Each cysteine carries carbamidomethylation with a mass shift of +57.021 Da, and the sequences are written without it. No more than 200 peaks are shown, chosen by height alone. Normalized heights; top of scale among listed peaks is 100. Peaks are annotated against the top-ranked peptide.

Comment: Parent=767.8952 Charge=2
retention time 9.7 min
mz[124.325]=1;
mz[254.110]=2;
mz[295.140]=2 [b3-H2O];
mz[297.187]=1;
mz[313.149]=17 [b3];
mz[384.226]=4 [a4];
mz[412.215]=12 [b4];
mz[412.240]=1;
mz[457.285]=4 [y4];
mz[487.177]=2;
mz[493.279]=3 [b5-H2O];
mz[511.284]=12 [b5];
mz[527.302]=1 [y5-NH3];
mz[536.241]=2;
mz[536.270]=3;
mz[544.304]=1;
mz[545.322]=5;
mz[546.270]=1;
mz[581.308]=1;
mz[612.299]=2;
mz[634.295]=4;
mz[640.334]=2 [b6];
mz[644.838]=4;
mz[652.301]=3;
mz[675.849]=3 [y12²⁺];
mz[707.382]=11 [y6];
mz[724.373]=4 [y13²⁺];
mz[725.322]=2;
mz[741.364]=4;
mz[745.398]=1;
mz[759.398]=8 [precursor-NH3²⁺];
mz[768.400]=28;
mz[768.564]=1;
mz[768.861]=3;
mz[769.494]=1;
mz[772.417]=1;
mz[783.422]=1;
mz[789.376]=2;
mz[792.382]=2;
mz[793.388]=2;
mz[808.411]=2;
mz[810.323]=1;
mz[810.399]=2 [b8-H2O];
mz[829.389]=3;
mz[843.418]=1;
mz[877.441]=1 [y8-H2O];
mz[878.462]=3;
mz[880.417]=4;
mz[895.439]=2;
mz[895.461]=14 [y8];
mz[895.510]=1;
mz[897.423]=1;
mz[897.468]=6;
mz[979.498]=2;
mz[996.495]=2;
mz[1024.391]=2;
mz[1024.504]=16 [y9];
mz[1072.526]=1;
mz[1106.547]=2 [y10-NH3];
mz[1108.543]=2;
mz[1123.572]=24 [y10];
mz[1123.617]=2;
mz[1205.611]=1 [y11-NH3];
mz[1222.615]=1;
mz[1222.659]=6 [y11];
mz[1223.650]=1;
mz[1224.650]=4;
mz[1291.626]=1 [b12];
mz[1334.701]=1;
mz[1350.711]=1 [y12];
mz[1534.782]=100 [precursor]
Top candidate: SPQVVESTYSGRPK [0.99]
Molecular formula: C66H107N19O23; Calculated monoisotopic mass: 1533.7787 Da; Mass error: -1.9 ppm; Cleavages seen: 9 of 13; Neutral mass: 1533.776 Da

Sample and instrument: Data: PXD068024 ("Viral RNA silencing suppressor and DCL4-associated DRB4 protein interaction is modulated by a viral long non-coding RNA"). Source species: Nicotiana benthamiana. The sample: material: leaf; treatment: TurboID-EYFP-p14 (bait); extract: streptavidin enrichment of biotinylated proteins; dose: 200 µM biotin; time: 40 h post-infiltration plus 6 h biotin; method: timsTOF Pro 2, DDA. Proteins were digested with trypsin.